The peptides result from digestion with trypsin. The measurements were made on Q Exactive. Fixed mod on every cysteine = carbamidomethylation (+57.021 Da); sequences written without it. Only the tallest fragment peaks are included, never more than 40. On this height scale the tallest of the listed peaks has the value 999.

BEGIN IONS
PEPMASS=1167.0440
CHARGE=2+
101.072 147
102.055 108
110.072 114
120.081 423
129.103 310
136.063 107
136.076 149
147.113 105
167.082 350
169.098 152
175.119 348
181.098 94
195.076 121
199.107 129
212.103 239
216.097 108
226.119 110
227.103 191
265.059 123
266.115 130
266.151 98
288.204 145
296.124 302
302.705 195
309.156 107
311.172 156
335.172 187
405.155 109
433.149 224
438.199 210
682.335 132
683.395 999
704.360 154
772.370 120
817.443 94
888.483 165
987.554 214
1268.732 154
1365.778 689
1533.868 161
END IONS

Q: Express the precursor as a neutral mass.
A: 2332.073 Da = 2 × (m/z − 1.00728).

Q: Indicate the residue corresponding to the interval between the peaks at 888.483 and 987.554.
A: The distance between the peaks is 99.071, which fits the residue mass of valine (V), 99.068.

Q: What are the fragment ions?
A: 175.12 y1+ +R, 288.20 y2+ +I, 704.36 y6+, 817.44 y7+ +L, 888.48 y8+ +A, 987.55 y9+ +V, 1268.73 y12+ +PAI, 1365.78 y13+ +P, 683.40 y13++, 1533.87 y15+ +PA, 212.10 b3-H3PO4+, 309.16 b4-H3PO4+, 438.20 b5-H3PO4+, 169.10 internal PA, 199.11 internal PE-CO, 227.10 internal PE, 265.06 internal S(ph)P, 266.15 internal PAP, 433.15 internal PS(ph)PA, 102.06 E immonium

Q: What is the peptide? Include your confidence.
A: AAS(ph)PEPS(ph)PAPPAIVALSAEEIR [secure, 99%]

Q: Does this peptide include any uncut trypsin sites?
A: Zero.

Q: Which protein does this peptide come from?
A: S-adenosyl-L-methionine-dependent methyltransferase (NCU04909, Q7S3V8), residues 26 to 47.

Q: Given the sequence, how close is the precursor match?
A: The calculated value is m/z 1167.0449, and the resulting error is -0.8 ppm.